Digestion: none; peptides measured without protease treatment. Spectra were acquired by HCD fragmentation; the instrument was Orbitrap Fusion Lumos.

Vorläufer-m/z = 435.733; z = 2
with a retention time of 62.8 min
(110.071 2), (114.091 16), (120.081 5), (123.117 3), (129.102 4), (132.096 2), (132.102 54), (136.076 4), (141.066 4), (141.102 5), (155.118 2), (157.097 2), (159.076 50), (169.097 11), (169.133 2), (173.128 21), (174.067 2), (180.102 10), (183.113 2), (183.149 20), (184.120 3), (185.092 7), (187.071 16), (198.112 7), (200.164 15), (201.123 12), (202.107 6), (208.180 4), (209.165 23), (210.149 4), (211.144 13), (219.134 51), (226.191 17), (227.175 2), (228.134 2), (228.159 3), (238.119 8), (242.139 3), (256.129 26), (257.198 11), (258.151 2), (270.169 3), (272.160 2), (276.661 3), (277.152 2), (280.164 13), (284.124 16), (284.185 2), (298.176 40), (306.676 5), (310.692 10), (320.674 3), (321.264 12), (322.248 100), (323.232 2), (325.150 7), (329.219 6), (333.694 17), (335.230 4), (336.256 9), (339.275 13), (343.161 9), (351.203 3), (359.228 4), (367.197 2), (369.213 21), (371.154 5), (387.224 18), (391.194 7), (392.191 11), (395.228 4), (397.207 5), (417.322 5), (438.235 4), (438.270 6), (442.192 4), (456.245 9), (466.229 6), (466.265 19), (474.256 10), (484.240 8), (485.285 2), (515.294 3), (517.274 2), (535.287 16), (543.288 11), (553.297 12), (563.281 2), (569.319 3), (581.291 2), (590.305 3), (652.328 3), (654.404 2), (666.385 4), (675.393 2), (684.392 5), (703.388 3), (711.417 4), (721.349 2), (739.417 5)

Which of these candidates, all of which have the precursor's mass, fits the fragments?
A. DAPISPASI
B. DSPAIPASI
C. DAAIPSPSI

A. Match counts for b and y ions: 11 for A, 7 for B and 5 for C.

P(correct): 99%
What each peak is: y1-H2O 114.091; y1 132.102; a2 159.076; b2 187.071; y2-H2O 201.123; y2 219.134; a3 256.129; y3-H2O 272.160; internal PIS-H2O 280.164; b3 284.124; internal PIS 298.176; internal SPAS 343.161; y4-H2O 369.213; y4 387.224; internal PISP 395.228; b4 397.207; y5-H2O 456.245; b5-H2O 466.229; internal PISPA 466.265; y5 474.256; b5 484.240; a6 553.297; b6-H2O 563.281; b6 581.291; b7 652.328; y7-H2O 666.385; y7 684.392; b8-H2O 721.349